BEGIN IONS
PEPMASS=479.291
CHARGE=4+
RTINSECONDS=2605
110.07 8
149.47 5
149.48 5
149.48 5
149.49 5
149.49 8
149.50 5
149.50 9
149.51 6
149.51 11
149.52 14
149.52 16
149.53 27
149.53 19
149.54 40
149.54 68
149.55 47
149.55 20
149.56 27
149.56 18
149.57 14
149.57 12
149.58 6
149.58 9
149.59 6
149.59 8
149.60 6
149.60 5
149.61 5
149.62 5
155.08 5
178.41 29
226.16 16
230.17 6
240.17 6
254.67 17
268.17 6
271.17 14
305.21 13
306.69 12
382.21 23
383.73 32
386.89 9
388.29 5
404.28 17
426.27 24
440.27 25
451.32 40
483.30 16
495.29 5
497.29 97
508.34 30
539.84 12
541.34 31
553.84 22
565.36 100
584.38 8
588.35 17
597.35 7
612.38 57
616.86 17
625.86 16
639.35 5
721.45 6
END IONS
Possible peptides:
#1 [+304.2071]-VHAPGLNLSGVGGK[+304.2071] - 0.99
Chemical formula: C73[13C]14H146N20[15N]4O23; Calculated mass: 1913.1344 Da; Intensity explained: 54%; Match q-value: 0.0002; Protein: Neuroblast differentiation-associated protein AHNAK (AHNAK, Q09666); Taxon: Homo sapiens
Peak labels:
565.36,y3
497.29,b7 2+
612.38,b3
451.32,y1
383.73,b5 2+
541.34,b2
508.34,y2
440.27,b6 2+
382.21,internal PGLN
553.84,b8 2+
616.86,b10-H2O 2+
254.67,y2 2+
404.28,b1
588.35,b9-H2O 2+
625.86,b10 2+
226.16,y1 2+
271.17,b2 2+
305.21,intact tag
306.69,b3 2+
110.07,imm(H)
584.38,a3
597.35,b9 2+
268.17,internal PGL
721.45,y5
155.08,internal PG
495.29,internal PGLNL

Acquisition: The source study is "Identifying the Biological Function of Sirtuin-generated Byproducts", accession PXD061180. In terms of species, the sample is from Homo sapiens. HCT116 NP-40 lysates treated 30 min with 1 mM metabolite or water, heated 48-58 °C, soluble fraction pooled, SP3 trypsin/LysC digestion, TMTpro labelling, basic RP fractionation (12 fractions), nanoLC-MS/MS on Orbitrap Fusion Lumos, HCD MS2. The sample: strain: HCT116; material: cell lysate; extract: soluble fraction after 48-58 °C heat gradient; multiplexed treatments: water control, O-acetyl-ADP-ribose, ADP-ribose, nicotinamide, NAD, AMP (1 mM each). Digestion: trypsin. Which instrument and fragmentation? Orbitrap Fusion Lumos and HCD.